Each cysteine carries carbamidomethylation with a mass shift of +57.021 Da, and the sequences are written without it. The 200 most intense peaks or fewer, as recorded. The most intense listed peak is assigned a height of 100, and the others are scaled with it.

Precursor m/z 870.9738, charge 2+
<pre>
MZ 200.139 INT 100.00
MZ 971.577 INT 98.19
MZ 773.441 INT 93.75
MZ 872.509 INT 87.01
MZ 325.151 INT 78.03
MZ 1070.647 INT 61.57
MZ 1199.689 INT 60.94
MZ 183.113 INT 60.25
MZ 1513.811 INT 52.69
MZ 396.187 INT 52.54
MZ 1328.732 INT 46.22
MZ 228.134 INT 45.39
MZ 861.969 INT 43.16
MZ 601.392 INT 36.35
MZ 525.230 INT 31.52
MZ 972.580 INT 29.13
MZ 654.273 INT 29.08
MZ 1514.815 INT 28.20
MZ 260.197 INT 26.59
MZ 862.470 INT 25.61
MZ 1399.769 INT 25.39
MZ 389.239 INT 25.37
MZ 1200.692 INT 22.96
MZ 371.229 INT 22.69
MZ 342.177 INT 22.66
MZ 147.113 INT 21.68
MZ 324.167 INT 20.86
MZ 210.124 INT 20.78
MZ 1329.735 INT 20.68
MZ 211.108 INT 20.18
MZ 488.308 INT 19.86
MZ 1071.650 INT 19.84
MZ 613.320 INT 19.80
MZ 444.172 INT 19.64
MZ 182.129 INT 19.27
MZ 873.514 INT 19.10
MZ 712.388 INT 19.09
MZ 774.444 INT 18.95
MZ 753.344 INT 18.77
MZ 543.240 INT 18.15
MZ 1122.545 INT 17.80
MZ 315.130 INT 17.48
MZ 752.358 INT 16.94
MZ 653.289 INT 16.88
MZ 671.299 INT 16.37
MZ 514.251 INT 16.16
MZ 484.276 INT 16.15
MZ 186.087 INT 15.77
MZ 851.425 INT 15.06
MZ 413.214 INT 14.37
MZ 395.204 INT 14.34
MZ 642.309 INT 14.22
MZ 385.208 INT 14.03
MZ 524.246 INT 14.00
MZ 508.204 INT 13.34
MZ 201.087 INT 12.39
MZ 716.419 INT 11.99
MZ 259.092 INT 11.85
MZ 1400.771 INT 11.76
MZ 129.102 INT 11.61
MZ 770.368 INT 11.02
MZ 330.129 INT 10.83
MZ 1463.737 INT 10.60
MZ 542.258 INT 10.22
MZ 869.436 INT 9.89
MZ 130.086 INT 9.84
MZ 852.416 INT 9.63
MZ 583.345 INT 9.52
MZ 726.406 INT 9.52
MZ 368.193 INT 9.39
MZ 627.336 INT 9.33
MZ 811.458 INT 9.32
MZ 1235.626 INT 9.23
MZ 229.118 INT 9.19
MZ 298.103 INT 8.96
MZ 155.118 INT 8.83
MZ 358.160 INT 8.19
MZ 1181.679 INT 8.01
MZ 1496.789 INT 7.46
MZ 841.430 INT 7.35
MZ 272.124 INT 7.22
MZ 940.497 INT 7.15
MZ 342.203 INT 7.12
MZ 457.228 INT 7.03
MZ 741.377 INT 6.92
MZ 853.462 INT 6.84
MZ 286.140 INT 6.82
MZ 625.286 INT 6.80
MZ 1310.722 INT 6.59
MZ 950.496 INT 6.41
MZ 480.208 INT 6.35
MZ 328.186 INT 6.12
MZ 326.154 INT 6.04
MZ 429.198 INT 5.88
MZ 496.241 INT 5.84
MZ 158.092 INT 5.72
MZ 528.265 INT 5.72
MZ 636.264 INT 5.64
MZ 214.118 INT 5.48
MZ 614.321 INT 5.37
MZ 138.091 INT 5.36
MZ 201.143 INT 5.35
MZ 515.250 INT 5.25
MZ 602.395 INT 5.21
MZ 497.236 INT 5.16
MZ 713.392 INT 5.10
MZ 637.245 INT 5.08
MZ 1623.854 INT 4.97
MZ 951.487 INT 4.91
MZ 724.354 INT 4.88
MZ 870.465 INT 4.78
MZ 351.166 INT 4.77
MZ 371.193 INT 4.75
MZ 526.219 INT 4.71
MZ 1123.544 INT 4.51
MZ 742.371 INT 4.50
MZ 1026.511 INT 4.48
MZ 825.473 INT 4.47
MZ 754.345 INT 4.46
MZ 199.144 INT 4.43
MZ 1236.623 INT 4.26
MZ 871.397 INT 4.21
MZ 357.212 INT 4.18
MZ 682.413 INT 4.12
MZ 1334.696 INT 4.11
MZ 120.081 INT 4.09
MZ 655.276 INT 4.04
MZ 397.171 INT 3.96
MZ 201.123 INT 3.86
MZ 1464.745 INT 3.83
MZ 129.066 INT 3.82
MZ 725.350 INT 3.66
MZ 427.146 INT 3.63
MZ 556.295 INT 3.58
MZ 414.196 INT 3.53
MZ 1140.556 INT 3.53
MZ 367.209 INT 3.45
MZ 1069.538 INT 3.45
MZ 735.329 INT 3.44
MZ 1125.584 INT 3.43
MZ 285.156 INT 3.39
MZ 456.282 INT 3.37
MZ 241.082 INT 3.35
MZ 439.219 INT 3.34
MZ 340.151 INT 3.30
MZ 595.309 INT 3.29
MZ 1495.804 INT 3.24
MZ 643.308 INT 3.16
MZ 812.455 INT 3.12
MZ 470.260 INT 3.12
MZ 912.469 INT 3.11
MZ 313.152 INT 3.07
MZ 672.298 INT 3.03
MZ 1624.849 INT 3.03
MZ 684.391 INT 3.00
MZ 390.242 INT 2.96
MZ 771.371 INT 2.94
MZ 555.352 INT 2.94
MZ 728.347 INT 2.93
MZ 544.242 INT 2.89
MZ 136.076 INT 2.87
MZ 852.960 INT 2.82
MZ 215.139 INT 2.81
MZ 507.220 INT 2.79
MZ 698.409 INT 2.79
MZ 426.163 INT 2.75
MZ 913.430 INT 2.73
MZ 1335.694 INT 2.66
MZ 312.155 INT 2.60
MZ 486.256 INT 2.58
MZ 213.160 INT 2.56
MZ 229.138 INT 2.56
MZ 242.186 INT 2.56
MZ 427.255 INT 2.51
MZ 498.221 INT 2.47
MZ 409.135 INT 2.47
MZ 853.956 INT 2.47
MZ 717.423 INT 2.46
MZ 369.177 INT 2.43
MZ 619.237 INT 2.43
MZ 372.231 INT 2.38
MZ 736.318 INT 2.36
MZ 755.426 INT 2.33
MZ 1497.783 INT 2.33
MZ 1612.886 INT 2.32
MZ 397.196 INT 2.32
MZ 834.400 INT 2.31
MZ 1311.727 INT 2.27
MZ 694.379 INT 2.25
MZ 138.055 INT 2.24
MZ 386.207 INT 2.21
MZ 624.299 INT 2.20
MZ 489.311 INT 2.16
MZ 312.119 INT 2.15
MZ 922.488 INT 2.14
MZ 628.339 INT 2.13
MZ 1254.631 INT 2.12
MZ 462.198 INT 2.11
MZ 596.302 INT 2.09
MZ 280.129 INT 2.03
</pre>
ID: QVNAEEVVVGDLVEIK
Reliability: very strong, 99%
Alternatives: -
Calculated mass: 1739.9305 Da
Precursor mass error: +1.4 ppm
Intensity explained: 73%
Cleavages seen: 14 of 15
Protein match: Sodium/potassium-transporting ATPase subunit alpha (ATP1A3, F1MR06)
Organism: Bos taurus
Measured neutral mass: 1739.933 Da
Cleavage: one end was not made by the enzyme
What each peak is:
129.102,y(1)-H2O
130.086,y(1)-NH3
147.113,y(1)
158.092,int. NA-CO
186.087,int. NA
199.144,int. VV
200.139,a(2)
201.087,int. AE
201.123,int. EV-CO
201.143,a(2) isotope
210.124,b(2)-H2O
211.108,b(2)-NH3
213.160,int. LV
214.118,int. VN
228.134,b(2)
229.118,int. EV
229.138,b(2) isotope
241.082,int. EE-H2O
242.186,y(2)-H2O
259.092,int. EE
260.197,y(2)
272.124,int. VGD
285.156,int. VNA
286.140,int. GDL
312.119,int. AEE-H2O
315.130,int. NAE
324.167,b(3)-H2O
325.151,b(3)-NH3
326.154,b(3)-NH3 isotope
328.186,int. EVV
330.129,int. AEE
340.151,int. EEV-H2O
342.177,b(3)
342.203,int. LVE
358.160,int. EEV
371.193,int. VVGD
371.229,y(3)-H2O
372.231,y(3)-H2O isotope
385.208,int. VGDL
389.239,y(3)
390.242,y(3) isotope
395.204,b(4)-H2O
396.187,b(4)-NH3
413.214,b(4)
414.196,int. VNAE
427.255,int. EVVV
429.198,int. AEEV
444.172,int. NAEE
457.228,int. EEVV
488.308,y(4)
489.311,y(4) isotope
524.246,b(5)-H2O
525.230,b(5)-NH3
542.258,b(5)
601.392,y(5)
602.395,y(5) isotope
643.308,a(6)
653.289,b(6)-H2O
654.273,b(6)-NH3
655.276,b(6)-NH3 isotope
671.299,b(6)
672.298,b(6) isotope
698.409,y(6)-H2O
716.419,y(6)
717.423,y(6) isotope
742.371,a(7)
752.358,b(7)-H2O
753.344,b(7)-NH3
754.345,b(7)-NH3 isotope
755.426,y(7)-H2O
770.368,b(7)
771.371,b(7) isotope
773.441,y(7)
774.444,y(7) isotope
851.425,b(8)-H2O
852.416,b(8)-NH3
861.969,p-H2O 2+
862.470,p-H2O 2+ isotope
950.496,b(9)-H2O
951.487,b(9)-NH3
971.577,y(9)
972.580,y(9) isotope
1070.647,y(10)
1071.650,y(10) isotope
1122.545,b(11)-H2O
1123.544,b(11)-H2O isotope
1140.556,b(11)
1181.679,y(11)-H2O
1199.689,y(11)
1200.692,y(11) isotope
1235.626,b(12)-H2O
1236.623,b(12)-H2O isotope
1310.722,y(12)-H2O
1311.727,y(12)-H2O isotope
1328.732,y(12)
1329.735,y(12) isotope
1334.696,b(13)-H2O
1335.694,b(13)-H2O isotope
1399.769,y(13)
1400.771,y(13) isotope
1463.737,b(14)-H2O
1464.745,b(14)-H2O isotope
1495.804,y(14)-H2O
1496.789,y(14)-NH3
1497.783,y(14)-NH3 isotope
1513.811,y(14)
1514.815,y(14) isotope
1612.886,y(15)

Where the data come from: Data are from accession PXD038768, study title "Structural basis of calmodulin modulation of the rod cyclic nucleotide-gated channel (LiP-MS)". Sampled organism(s): Bos taurus. Conditions of this sample: material: rod outer segment membranes. The proteins underwent trypsin digestion. Fragment spectra were generated by HCD and measured on Orbitrap Exploris 480.